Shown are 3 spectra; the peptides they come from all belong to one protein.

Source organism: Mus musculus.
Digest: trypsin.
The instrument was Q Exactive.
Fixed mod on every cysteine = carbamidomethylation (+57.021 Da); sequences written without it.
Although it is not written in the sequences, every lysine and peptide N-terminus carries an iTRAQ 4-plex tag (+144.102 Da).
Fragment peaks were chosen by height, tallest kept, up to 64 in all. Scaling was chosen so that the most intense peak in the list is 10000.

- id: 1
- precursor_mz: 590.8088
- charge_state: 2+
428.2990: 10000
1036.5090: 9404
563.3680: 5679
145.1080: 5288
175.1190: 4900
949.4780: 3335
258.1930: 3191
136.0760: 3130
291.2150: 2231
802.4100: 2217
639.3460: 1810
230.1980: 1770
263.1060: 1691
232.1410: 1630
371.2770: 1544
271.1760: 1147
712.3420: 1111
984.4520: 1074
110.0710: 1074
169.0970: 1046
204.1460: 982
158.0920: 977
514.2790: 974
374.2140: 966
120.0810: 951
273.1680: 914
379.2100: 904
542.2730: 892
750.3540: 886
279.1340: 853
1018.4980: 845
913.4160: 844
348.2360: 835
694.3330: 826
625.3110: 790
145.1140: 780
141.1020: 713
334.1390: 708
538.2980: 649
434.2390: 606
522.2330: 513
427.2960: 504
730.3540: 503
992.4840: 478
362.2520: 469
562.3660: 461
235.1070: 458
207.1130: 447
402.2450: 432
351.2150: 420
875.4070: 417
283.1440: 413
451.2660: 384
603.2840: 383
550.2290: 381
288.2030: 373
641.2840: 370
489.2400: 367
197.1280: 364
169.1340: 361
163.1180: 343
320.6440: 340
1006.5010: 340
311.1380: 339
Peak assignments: F immonium (120.0810) | Y immonium (136.0760) | intact tag (145.1080) | y_1-NH3 (158.0920) | y_1 (175.1190) | a_1 (204.1460) | b_1 (232.1410) | y_2-NH3 (271.1760) | y_2 (288.2030) | a_2 (351.2150) | b_2 (379.2100) | y_3-NH3 (434.2390) | y_3 (451.2660) | a_3 (514.2790) | y_4 (538.2980) | b_3 (542.2730) | b_4-H2O (625.3110) | y_5 (639.3460) | b_5-H2O (712.3420) | b_5 (730.3540) | y_6 (802.4100) | b_6-H2O (875.4070) | y_7 (949.4780) | b_7 (1006.5010)
Ranked matches:
- SFYTSYLR, confident

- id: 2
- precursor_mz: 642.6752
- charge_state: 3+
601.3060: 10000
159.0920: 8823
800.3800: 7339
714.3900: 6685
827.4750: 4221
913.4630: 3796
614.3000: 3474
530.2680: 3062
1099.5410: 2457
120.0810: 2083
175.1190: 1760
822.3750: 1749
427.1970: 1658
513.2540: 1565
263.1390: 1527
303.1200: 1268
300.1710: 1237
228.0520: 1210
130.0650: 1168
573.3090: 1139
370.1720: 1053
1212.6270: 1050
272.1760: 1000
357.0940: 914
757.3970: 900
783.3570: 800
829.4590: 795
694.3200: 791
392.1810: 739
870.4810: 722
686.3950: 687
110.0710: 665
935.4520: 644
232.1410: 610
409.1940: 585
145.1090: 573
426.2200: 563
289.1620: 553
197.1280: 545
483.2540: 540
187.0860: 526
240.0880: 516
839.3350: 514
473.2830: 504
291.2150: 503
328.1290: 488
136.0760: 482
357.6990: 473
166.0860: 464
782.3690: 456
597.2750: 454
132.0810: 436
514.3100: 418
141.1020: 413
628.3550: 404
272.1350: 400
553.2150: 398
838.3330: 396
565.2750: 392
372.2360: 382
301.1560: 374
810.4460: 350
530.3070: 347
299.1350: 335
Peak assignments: H immonium (110.0710) | intact tag (145.1090) | W immonium (159.0920) | y_1 (175.1190) | b_1 (232.1410) | y_2-NH3 (272.1350) | int LW-CO (272.1760) | y_2 (289.1620) | int PSN (299.1350) | int LW (300.1710) | int PSNA (370.1720) | y_6-NH3²⁺ (392.1810) | y_3-NH3 (409.1940) | y_3 (426.2200) | int PSNAI (483.2540) | y_4 (513.2540) | b_4 (530.2680) | a_5 (573.3090) | y_5-NH3 (597.2750) | b_5 (601.3060) | y_5 (614.3000) | a_6 (686.3950) | b_6 (714.3900) | y_6-H2O (782.3690) | y_6-NH3 (783.3570) | y_6 (800.3800) | b_7-NH3 (810.4460) | b_7 (827.4750) | y_7 (913.4630) | y_8 (1099.5410) | y_9 (1212.6270)
Ranked matches:
- SPSNAILWLWTSHNR, confident

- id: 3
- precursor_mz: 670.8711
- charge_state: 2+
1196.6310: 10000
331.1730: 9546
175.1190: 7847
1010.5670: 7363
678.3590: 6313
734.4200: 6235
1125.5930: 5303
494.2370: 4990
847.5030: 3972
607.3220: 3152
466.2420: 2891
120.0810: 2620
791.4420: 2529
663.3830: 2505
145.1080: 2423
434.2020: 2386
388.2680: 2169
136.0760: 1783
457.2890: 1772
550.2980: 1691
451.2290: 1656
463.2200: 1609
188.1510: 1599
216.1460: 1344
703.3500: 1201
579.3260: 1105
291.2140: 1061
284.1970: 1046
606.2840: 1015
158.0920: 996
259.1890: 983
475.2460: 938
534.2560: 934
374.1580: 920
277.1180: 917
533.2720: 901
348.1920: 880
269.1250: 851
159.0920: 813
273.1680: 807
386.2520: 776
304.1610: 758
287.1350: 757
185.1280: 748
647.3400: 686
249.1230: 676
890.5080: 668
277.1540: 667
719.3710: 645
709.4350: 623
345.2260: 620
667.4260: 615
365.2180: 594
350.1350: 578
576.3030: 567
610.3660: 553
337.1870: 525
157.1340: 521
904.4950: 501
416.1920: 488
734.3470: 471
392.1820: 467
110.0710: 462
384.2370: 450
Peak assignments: F immonium (120.0810) | Y immonium (136.0760) | intact tag (145.1080) | int LA-CO (157.1340) | y_1-NH3 (158.0920) | y_1 (175.1190) | int LA (185.1280) | a_1 (188.1510) | b_1 (216.1460) | int FE-CO (249.1230) | int FE (277.1180) | int YL (277.1540) | int ALV (284.1970) | y_2-NH3 (287.1350) | y_2 (304.1610) | b_2 (331.1730) | int YLA (348.1920) | int DYL (392.1820) | y_3-NH3 (434.2020) | y_3 (451.2290) | int DYLA (463.2200) | a_3 (466.2420) | b_3 (494.2370) | y_4-NH3 (533.2720) | y_4 (550.2980) | a_4 (579.3260) | b_4 (607.3220) | y_5 (663.3830) | b_5 (678.3590) | y_6 (734.4200) | b_6 (791.4420) | y_7 (847.5030) | b_7 (890.5080) | y_8 (1010.5670) | y_9 (1125.5930)
Ranked matches:
- ADYLALVFER, confident

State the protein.
Sulfhydryl oxidase 1 (Qsox1, Q8BND5).

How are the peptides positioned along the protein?
ADYLALVFER (188-197), SFYTSYLR (260-267), SPSNAILWLWTSHNR (472-486).

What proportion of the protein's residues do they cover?
4% coverage, from 33 of 748 residues.